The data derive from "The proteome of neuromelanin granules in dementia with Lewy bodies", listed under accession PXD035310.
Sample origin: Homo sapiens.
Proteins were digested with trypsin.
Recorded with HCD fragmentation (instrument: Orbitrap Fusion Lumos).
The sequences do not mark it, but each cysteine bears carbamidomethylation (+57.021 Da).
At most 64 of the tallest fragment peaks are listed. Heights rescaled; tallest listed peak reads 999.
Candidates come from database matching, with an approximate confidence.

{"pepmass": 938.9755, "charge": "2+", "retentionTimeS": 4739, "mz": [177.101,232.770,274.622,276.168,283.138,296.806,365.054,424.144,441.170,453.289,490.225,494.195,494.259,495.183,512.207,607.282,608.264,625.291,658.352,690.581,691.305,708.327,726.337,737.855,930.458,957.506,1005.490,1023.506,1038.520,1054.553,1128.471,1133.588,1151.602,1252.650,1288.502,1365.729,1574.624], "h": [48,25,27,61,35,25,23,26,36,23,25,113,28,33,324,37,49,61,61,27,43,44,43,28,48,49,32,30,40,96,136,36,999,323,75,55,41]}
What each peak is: none made
Proposed sequence: no peptide assigned